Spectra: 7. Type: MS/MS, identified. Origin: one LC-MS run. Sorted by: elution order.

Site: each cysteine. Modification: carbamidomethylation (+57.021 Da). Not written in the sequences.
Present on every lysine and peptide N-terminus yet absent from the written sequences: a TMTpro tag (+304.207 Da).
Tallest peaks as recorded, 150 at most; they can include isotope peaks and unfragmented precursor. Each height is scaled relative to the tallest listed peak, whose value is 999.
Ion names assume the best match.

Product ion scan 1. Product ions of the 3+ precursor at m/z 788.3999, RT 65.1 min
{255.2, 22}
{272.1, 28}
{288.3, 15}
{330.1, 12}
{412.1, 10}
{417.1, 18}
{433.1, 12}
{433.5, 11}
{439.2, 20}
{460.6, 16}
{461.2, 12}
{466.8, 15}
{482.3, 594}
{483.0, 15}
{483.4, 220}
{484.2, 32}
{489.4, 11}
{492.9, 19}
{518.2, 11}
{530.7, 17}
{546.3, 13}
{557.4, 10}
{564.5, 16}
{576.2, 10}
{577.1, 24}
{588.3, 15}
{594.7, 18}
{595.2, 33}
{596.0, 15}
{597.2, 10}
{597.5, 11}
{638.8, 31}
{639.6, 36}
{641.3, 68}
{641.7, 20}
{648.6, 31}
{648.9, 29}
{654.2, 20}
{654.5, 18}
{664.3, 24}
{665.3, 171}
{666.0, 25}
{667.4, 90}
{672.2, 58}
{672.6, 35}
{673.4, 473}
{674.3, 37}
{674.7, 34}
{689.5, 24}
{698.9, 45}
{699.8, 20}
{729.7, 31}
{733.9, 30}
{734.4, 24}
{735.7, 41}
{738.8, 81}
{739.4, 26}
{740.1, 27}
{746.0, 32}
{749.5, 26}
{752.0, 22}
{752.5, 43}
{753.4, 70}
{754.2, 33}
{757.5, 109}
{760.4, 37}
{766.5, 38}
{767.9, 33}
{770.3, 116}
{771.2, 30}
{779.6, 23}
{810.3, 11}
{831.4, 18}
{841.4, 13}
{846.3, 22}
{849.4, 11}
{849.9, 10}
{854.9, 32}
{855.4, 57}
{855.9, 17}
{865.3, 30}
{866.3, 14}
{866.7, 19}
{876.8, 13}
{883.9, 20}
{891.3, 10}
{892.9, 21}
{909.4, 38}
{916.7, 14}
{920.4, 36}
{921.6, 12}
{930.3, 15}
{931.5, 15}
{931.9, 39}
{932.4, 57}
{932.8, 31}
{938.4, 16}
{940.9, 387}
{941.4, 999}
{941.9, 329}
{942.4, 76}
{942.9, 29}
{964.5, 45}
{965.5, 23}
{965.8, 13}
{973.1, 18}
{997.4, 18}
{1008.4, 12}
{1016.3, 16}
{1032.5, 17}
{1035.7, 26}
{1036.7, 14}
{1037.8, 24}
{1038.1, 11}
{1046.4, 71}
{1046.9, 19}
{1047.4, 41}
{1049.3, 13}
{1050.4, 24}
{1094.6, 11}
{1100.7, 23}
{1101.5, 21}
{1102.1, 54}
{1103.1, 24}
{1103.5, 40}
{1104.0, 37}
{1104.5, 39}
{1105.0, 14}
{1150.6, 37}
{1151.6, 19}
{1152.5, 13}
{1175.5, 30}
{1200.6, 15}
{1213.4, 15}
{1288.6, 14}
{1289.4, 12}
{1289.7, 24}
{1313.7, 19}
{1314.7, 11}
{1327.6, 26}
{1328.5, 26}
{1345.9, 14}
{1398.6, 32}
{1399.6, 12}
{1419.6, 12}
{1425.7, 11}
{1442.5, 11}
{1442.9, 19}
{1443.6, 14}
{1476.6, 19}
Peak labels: 272.1 y2, 482.3 y4, 920.4 y8, 1327.6 y11, 664.3 y11++, 1398.6 y12, 749.5 y13++, 752.5 b5, 865.3 b6, 964.5 b7, 1035.7 b8, 1150.6 b9, 854.9 b13++, 941.4 b15++, 255.2 y2-NH3, 734.4 b5-H2O, 667.4 a4, 866.3 b6 iso1, 921.6 y8 iso1, 965.5 b7 iso1, 1036.7 b8 iso1, 1151.6 b9 iso1, 1328.5 y11 iso1, 1399.6 y12 iso1
Matches:
- TSTTGLVADYEHEGDPLPR selected as M+1	0.99

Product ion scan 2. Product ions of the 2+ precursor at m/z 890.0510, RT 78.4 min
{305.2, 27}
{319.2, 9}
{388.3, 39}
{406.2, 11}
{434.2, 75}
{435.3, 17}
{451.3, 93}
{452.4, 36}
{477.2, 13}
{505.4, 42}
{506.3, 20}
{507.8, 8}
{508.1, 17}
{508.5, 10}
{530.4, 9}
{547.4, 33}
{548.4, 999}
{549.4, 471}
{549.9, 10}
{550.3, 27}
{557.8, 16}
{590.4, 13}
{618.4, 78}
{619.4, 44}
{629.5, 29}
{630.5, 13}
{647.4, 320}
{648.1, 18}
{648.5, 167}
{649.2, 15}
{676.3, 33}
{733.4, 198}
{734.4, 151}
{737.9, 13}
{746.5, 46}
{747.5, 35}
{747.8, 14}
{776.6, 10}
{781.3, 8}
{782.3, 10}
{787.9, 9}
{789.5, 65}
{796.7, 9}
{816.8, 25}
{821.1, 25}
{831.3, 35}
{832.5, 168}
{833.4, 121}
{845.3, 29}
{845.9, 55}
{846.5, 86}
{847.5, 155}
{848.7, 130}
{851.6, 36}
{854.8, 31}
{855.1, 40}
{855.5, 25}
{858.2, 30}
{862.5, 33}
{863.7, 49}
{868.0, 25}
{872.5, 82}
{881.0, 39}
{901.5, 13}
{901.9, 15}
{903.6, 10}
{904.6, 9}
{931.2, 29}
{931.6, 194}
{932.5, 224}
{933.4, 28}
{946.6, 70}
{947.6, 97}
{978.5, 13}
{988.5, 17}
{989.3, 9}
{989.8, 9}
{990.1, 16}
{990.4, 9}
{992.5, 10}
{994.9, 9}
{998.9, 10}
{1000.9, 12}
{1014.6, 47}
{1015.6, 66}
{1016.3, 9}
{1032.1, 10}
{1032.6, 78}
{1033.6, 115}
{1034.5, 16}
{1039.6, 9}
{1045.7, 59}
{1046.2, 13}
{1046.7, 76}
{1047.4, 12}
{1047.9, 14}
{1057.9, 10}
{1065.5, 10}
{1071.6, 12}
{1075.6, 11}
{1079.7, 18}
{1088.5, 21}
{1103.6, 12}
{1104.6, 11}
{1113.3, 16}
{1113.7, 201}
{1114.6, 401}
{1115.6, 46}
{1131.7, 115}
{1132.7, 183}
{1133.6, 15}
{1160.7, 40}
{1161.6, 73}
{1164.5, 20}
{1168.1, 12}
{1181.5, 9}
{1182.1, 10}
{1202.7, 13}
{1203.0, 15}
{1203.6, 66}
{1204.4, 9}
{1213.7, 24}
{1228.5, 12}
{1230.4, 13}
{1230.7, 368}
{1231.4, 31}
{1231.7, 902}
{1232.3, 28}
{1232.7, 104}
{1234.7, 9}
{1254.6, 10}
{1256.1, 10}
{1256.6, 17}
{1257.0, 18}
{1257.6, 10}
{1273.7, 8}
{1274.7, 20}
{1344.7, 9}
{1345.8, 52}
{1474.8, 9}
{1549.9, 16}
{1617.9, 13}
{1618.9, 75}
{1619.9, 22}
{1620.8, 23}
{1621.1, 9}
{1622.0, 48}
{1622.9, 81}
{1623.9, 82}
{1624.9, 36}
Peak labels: 451.3 y1, 548.4 y2, 647.4 y3, 746.5 y4, 847.5 y5, 946.6 y6, 1045.7 y7, 1160.7 y8, 434.2 b1, 505.4 b2, 618.4 b3, 733.4 b4, 832.5 b5, 931.6 b6, 1032.6 b7, 1131.7 b8, 1230.7 b9, 629.5 y3-H2O, 1014.6 b7-H2O, 1113.7 b8-H2O, 435.3 b1 iso1, 452.4 y1 iso1, 549.4 y2 iso1, 630.5 y3-H2O iso1
Matches:
- EAIDVVTVVPK selected as M+1	0.99

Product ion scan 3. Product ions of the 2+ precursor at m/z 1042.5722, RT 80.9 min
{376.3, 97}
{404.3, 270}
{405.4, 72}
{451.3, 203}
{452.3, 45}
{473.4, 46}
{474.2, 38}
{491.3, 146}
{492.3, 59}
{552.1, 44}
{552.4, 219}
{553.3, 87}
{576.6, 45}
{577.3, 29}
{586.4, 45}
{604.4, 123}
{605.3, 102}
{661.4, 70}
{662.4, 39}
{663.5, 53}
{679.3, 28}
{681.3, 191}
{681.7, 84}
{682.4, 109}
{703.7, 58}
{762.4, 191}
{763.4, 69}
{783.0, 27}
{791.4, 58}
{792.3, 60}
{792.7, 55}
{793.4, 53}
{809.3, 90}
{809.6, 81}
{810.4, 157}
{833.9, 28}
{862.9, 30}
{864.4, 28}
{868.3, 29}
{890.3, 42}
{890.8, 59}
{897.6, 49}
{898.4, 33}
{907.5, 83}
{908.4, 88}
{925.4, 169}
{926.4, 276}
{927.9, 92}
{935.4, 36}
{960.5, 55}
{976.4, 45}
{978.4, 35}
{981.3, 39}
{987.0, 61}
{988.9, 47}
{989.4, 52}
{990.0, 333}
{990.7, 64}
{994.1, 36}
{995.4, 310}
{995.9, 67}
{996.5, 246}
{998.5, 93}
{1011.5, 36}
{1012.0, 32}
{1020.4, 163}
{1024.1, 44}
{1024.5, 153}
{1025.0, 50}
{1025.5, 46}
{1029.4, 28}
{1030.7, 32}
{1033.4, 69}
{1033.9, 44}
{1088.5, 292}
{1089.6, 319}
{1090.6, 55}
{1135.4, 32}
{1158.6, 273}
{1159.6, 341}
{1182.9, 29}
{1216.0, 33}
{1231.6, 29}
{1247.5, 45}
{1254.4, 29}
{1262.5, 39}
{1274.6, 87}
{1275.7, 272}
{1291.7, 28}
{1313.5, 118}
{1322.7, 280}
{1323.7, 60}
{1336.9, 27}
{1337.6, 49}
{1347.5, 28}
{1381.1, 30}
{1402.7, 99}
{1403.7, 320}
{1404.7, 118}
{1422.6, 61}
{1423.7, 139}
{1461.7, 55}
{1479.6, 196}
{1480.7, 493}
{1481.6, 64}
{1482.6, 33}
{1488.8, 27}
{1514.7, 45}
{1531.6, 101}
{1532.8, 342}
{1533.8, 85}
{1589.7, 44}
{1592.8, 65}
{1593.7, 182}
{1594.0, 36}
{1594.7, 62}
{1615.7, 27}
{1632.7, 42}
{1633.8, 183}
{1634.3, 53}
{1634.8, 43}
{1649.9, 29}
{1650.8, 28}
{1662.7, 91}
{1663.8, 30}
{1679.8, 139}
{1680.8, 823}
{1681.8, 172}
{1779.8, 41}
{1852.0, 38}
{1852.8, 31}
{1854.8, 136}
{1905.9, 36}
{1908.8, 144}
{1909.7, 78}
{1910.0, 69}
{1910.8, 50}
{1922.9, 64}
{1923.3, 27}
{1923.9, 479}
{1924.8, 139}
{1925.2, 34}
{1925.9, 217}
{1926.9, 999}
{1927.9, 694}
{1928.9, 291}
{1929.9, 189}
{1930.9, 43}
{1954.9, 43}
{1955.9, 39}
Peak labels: 451.3 y1, 552.4 y2, 681.3 y3, 809.3 y4, 995.4 y5, 1158.6 y6, 1422.6 y8, 1479.6 y9, 1592.8 y10, 1679.8 y11, 404.3 b1, 491.3 b2, 604.4 b3, 661.4 b4, 762.4 b5, 925.4 b6, 1088.5 b7, 1274.6 b8, 1402.7 b9, 1531.6 b10, 1632.7 b11, 663.5 y3-H2O, 791.4 y4-H2O, 792.3 y4-NH3, 978.4 y5-NH3, 1461.7 y9-H2O, 1662.7 y11-NH3, 473.4 b2-H2O, 586.4 b3-H2O, 907.5 b6-H2O, 1514.7 b10-NH3, 1615.7 b11-NH3, 376.3 a1, 405.4 b1 iso1, 452.3 y1 iso1, 492.3 b2 iso1, 553.3 y2 iso1, 662.4 b4 iso1, 763.4 b5 iso1, 1663.8 y11-NH3 iso1
Matches:
- VSLGTYYWQETK selected as M+1	0.90
- VSLGTYYWQ(+0.98)ETK	0.05

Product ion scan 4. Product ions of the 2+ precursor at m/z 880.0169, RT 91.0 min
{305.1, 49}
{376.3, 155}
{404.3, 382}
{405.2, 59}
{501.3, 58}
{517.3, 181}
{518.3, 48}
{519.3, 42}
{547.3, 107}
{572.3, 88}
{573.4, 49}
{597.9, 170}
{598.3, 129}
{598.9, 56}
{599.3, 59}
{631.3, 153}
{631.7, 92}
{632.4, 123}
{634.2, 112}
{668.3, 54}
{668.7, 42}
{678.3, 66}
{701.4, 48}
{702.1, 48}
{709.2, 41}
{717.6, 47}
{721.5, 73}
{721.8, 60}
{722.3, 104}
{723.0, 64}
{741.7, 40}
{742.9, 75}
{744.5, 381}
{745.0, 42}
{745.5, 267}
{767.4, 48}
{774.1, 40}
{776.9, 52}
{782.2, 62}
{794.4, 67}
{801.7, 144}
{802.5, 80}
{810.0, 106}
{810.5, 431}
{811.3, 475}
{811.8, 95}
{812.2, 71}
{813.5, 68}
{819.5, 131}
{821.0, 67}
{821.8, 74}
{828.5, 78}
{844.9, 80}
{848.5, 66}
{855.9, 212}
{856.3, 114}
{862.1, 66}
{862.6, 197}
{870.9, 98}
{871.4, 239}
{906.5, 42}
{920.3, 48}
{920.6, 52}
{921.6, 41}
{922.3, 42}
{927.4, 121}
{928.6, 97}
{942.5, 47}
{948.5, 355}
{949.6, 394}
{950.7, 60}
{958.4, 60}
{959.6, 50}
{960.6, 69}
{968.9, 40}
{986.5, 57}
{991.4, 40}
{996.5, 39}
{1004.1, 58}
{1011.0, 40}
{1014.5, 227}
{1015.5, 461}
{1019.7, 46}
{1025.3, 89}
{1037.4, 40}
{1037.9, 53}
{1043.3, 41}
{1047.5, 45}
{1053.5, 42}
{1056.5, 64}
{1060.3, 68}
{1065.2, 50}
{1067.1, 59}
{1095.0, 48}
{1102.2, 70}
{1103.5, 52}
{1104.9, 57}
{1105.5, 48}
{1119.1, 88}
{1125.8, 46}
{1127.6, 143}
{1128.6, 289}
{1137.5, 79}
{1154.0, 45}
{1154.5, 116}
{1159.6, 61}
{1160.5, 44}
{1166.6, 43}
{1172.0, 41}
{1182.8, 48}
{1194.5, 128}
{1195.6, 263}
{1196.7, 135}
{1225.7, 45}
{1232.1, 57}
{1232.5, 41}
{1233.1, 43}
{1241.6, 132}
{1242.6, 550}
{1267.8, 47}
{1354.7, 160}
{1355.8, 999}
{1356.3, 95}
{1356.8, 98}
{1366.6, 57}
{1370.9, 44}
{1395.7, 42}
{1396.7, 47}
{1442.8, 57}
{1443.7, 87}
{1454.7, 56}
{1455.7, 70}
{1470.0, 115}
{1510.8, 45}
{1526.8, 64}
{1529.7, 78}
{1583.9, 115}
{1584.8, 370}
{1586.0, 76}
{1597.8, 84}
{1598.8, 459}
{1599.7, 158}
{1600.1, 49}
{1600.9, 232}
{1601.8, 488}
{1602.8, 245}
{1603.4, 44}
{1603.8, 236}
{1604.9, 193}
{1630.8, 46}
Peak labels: 599.3 y5, 810.5 y8, 1014.5 y10, 1127.6 y11, 1241.6 y12, 1354.7 y13, 404.3 b1, 517.3 b2, 631.3 b3, 744.5 b4, 948.5 b6, 1159.6 b9, 1355.8 b11, 1583.9 b13, 996.5 y10-H2O, 376.3 a1, 920.6 a6, 405.2 b1 iso1, 518.3 b2 iso1, 1160.5 b9 iso1
Matches:
- VLNLGFPGGPVIDR selected as M+1	0.99

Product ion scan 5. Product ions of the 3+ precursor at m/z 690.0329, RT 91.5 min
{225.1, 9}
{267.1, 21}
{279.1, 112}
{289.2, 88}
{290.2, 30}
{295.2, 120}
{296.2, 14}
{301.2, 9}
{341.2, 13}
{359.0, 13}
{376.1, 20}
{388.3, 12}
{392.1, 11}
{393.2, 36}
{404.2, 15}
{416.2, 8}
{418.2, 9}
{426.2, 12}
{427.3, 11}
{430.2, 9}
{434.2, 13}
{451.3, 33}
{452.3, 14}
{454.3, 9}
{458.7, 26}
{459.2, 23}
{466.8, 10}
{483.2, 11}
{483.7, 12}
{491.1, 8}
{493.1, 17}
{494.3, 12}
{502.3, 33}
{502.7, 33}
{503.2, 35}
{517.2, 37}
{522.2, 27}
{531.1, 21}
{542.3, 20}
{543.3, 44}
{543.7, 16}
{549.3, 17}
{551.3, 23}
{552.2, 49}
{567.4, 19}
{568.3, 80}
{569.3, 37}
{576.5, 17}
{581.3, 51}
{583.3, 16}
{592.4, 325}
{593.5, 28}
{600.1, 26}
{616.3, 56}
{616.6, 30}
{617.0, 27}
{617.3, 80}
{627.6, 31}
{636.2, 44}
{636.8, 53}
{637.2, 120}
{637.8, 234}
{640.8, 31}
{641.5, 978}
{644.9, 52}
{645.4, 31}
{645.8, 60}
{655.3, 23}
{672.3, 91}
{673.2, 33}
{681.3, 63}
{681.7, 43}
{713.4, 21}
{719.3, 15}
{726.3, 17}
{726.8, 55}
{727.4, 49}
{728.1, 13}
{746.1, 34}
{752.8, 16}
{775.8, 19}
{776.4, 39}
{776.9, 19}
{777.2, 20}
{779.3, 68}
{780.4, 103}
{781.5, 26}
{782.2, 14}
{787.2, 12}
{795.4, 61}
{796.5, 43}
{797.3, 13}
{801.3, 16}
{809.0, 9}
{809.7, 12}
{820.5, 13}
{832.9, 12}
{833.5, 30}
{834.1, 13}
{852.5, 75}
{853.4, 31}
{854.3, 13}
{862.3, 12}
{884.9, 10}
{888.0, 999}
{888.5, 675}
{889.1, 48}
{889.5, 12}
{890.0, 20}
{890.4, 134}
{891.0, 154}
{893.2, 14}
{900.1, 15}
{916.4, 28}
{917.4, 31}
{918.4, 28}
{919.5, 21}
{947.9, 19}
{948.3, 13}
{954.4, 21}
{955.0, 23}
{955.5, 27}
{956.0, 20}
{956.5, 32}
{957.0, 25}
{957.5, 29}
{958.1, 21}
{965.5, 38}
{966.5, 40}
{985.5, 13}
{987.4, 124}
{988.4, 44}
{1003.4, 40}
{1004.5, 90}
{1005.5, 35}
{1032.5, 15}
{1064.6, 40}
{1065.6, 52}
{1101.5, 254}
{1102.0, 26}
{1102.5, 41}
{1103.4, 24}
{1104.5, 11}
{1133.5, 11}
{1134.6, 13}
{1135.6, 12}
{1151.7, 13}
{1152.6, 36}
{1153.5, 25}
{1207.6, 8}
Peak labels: 289.2 y3, 517.2 y5, 616.3 y6, 779.3 y7, 916.4 y8, 458.7 y8++, 1003.4 y9, 502.3 y9++, 637.2 y12++, 581.3 b2, 795.4 b4, 965.5 b6, 1064.6 b7, 644.9 b9++, 890.4 b13++
Matches:
- EFVDGLVSHYVLDGGR selected as M+1	0.90

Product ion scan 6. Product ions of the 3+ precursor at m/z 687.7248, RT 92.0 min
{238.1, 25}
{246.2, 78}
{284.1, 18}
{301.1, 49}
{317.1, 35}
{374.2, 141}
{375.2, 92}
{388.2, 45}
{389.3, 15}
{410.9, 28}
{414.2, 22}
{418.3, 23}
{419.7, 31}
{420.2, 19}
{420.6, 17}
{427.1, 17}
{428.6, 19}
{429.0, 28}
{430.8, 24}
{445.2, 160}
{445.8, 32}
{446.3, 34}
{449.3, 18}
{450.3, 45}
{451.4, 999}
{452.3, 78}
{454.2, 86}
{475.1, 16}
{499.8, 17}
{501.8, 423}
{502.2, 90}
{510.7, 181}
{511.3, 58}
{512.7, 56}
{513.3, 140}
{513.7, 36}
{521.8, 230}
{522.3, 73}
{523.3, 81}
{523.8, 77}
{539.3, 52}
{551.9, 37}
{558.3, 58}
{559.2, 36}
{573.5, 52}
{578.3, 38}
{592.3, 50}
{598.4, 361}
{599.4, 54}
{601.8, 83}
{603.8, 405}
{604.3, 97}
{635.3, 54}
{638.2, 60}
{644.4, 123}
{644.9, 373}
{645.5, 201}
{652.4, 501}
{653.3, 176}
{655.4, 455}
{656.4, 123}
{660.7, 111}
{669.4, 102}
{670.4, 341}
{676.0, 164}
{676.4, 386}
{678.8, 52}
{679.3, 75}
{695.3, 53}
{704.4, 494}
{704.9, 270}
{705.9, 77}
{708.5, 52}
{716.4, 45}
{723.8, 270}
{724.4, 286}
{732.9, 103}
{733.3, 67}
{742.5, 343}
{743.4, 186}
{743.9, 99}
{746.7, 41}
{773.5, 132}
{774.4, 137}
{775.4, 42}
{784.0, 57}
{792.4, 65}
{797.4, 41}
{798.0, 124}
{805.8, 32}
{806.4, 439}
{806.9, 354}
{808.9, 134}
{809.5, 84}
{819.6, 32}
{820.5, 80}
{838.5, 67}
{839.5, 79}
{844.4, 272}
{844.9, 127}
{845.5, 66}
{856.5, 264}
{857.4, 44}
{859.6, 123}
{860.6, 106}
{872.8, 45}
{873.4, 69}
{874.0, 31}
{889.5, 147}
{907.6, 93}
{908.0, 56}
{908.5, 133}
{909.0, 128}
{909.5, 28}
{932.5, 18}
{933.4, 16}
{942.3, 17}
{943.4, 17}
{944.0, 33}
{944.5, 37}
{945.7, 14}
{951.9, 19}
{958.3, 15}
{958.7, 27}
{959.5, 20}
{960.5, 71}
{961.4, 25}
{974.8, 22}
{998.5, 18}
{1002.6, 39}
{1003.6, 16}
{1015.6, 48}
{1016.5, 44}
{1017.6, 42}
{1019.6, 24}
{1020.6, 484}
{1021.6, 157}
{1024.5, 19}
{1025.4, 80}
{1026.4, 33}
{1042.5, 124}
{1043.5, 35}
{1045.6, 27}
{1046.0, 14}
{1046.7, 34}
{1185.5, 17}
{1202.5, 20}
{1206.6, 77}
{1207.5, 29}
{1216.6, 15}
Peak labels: 246.2 y2, 317.1 y3, 374.2 y4, 445.2 y5, 773.5 y9, 844.4 y10, 1015.6 y12, 601.8 y13++, 418.3 b1, 859.6 b6, 1045.6 b7, 644.4 b10++, 808.9 b14++
Matches:
- ISAGLLWGNAGSALAGAAR selected as M+1	0.85

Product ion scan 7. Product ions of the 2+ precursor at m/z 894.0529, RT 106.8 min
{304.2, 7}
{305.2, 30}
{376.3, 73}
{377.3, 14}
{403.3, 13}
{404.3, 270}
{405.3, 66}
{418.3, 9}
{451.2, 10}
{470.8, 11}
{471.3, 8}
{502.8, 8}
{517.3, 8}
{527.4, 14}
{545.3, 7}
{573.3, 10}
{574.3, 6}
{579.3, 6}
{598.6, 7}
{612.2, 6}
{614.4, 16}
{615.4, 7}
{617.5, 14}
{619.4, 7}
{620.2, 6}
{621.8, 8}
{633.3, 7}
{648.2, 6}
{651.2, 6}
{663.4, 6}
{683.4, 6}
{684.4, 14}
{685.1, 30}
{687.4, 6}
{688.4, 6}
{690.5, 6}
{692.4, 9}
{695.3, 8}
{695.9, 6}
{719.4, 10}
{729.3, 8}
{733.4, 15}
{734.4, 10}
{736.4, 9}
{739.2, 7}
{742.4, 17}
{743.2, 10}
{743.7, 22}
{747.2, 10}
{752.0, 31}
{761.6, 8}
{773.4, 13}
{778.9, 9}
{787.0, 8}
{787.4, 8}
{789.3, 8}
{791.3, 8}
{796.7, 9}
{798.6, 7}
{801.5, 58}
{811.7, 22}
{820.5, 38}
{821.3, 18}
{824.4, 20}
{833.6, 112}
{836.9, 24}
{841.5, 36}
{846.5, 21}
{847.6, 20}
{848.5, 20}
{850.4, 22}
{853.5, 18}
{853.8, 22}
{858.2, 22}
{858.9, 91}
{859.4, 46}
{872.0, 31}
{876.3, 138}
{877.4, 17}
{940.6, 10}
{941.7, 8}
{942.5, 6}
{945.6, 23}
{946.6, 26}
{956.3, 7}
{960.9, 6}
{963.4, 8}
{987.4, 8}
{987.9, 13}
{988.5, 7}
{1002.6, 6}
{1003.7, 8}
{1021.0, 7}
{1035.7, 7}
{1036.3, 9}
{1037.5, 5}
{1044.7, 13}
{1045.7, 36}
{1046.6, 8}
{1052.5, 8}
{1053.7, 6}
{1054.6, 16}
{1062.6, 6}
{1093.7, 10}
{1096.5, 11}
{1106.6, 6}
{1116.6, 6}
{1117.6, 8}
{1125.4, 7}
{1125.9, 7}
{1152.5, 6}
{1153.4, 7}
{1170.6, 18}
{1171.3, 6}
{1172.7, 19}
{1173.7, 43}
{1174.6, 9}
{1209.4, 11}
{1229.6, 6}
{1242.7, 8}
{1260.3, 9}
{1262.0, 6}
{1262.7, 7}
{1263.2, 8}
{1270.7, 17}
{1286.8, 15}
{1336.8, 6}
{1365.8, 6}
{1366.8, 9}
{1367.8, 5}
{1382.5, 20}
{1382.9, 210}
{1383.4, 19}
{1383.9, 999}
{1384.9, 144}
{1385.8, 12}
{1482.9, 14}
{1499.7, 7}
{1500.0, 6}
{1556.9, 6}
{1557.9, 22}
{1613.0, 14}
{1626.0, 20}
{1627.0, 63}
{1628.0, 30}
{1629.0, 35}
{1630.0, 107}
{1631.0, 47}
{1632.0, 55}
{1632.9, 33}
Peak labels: 846.5 y7, 945.6 y8, 1382.9 y12, 404.3 b1, 841.5 b5, 824.4 b5-NH3, 376.3 a1, 405.3 b1 iso1
Matches:
- VPLQVVLCTALLR selected as M+1	0.99

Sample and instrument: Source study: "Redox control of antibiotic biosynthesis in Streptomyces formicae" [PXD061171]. Taxon: Streptomyces formicae. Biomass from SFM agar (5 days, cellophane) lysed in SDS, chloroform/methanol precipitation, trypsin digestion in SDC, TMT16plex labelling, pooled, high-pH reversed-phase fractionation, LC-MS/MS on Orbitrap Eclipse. Conditions of this sample: material: whole-cell biomass; medium: SFM agar; time: 5 days growth. Peptides were generated by digestion with trypsin. MS/MS on Orbitrap Eclipse, fragmentation by CID. The fragment scans are low resolution (about ±0.5 m/z).